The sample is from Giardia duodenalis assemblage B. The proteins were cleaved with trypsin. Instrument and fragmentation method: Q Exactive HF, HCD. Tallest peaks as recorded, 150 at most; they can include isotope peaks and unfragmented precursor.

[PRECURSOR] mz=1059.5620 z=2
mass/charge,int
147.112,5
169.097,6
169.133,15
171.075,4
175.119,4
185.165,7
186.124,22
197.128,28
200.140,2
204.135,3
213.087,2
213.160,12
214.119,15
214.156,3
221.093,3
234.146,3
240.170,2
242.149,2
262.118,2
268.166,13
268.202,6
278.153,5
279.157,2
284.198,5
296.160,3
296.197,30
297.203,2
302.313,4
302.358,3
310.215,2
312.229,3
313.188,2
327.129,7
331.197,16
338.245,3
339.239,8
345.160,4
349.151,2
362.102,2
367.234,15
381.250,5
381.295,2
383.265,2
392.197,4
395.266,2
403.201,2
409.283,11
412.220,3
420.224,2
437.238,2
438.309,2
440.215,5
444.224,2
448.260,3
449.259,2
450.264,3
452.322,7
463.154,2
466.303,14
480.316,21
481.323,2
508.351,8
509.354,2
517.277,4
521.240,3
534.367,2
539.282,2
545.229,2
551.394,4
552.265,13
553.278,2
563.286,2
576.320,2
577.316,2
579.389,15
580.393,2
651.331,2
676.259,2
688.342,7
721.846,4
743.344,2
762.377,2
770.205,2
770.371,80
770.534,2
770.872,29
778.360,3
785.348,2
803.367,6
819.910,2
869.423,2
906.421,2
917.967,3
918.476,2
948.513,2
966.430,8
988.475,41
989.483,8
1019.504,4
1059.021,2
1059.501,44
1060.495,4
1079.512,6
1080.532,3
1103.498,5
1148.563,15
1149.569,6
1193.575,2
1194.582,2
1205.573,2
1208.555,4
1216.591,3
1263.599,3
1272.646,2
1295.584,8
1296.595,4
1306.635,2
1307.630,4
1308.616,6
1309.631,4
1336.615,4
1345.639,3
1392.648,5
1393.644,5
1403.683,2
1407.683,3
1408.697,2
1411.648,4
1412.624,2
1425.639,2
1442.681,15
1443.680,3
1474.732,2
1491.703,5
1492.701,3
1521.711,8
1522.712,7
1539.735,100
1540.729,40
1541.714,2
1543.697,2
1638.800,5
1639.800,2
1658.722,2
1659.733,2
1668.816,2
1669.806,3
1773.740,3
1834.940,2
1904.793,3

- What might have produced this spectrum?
  - IVAPVVPPELDPEQIEGMGK - 0.99

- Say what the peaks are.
  147.11 y1, 169.10 internal AP, 169.13 internal PV-CO, 185.17 a2, 186.12 y2-H2O, 197.13 internal PV, 204.14 y2, 213.09 internal DP, 213.16 b2, 214.16 internal QI-CO, 242.15 internal QI, 268.17 internal VAP, 284.20 b3, 296.20 internal PVV, 297.20 internal PVV isotope, 367.23 internal VAPV, 381.25 b4, 392.20 y4, 437.24 internal PPEL, 452.32 a5, 480.32 b5, 481.32 b5 isotope, 521.24 y5, 551.39 a6, 552.27 y10++, 579.39 b6, 580.39 b6 isotope, 721.85 y13++, 762.38 y7, 770.37 y14++, 770.87 y14++ isotope, 819.91 y15++, 917.97 y17++, 918.48 y17++ isotope, 988.48 y9, 989.48 y9 isotope, 1103.50 y10, 1216.59 y11, 1345.64 y12, 1425.64 y13-NH3, 1442.68 y13, 1443.68 y13 isotope, 1521.71 y14-H2O, 1522.71 y14-H2O isotope, 1539.74 y14, 1540.73 y14 isotope, 1638.80 y15, 1639.80 y15 isotope, 1834.94 y17
Likely also present: NVMDDTFSELYDGNWPSK, 2+, precursor 1059.46. Ions: 214.12 b2, 234.15 y2, 331.20 y3, 345.16 b3, 517.28 y4, 676.26 b6, 688.34 y6, 803.37 y7, 966.43 y8, 1079.51 y9, 1208.56 y10, 1295.58 y11, 1904.79 y16